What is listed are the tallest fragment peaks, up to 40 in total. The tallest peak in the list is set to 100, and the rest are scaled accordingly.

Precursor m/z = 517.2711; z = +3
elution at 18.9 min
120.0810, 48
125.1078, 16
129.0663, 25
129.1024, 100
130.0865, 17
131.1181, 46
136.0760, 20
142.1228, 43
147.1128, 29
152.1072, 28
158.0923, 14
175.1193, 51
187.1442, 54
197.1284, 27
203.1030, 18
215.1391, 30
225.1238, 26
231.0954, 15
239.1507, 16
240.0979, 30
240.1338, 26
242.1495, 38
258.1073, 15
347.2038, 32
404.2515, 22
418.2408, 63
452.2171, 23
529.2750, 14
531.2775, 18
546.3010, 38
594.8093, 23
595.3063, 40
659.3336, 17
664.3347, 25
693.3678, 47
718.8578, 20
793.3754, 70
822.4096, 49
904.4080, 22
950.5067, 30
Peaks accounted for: {"120.0810": "imm(F)", "158.0923": "y(1)-17", "175.1193": "y(1)", "187.1442": "a(2)", "197.1284": "b(2)-18", "203.1030": "internal TE-28", "215.1391": "b(2)", "231.0954": "internal TE", "240.0979": "internal EQ-18", "258.1073": "internal EQ", "347.2038": "y(3)", "418.2408": "y(4)", "529.2750": "y(5)-17", "531.2775": "y(9)-17^2", "546.3010": "y(5)", "594.8093": "y(10)-18^2", "595.3063": "y(10)-17^2", "659.3336": "y(11)-18^2", "693.3678": "y(6)", "718.8578": "y(12)^2", "822.4096": "y(7)", "950.5067": "y(8)"}
Suggested sequence: LTEQQKEFQATAR 0.99
Modifications: none | Theoretical neutral mass: 1548.7896 Da | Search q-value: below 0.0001 | Protein match: Medium-chain specific acyl-CoA dehydrogenase, mitochondrial (Acadm, P45952) | Observed mass: 1548.791 Da | Cleavage: one end was not made by the enzyme | Order taken from the database: E3-Q5, T11-A12

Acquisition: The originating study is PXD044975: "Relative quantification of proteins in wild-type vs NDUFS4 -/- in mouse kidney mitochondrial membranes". This sample is of Mus musculus origin. Sample details: material: kidney mitochondrial membranes; genotype: wild type; health: healthy; time: age 4-5 weeks. Protease used: trypsin. Spectra were recorded on Q Exactive HF using HCD fragmentation.